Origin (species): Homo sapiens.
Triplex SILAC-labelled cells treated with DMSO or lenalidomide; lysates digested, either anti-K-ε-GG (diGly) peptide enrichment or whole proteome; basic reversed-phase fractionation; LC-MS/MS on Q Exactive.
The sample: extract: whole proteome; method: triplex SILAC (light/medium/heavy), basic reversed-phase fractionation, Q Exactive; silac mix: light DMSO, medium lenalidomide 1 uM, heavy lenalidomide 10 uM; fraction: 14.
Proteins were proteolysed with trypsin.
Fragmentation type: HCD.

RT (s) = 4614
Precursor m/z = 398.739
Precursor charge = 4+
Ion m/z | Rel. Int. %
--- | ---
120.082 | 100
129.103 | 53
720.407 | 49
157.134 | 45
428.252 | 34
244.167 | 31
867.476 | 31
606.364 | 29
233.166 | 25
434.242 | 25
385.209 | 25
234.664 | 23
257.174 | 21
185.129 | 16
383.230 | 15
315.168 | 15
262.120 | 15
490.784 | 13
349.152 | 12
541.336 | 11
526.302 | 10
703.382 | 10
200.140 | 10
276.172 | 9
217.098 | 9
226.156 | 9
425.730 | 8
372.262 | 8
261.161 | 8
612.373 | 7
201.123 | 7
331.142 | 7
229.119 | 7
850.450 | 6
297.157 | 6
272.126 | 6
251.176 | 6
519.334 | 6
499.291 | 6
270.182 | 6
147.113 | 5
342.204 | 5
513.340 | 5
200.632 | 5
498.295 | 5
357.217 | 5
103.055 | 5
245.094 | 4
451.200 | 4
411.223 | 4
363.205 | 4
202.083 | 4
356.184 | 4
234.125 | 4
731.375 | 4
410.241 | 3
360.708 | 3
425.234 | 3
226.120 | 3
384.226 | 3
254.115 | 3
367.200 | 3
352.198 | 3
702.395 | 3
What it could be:
1. AKDLLALFNSFKPK, high, 99%
Chemical formula: C76H122N18O19
Theoretical neutral mass: 1590.9134 Da
Matched intensity: 81%
Protein match: ESF1 homolog (ESF1, Q9H501)
Labelled peaks:
120.082 → imm. F
129.103 → y1-18
147.113 → y1
157.134 → internal LA-28
185.129 → internal LA
200.140 → b2
201.123 → internal DL-28
202.083 → internal NS
226.156 → y2-18
229.119 → internal DL
233.166 → internal LF-28
234.125 → internal FN-28
244.167 → y2
261.161 → internal LF
262.120 → internal FN
276.172 → internal FK
297.157 → b3-18
315.168 → b3
331.142 → internal FNS-18
342.204 → internal DLL
349.152 → internal FNS
352.198 → y6-17^2
357.217 → internal KDL
360.708 → y6^2
363.205 → internal SFK
372.262 → y3
410.241 → b4-18
411.223 → b4-17
425.234 → y7-18^2
425.730 → y7-17^2
428.252 → b4
434.242 → y7^2
490.784 → y8^2
513.340 → a5
519.334 → y4
526.302 → y9^2
541.336 → b5
606.364 → y5
612.373 → b6
702.395 → y6-18
703.382 → y6-17
720.407 → y6
850.450 → y7-17
867.476 → y7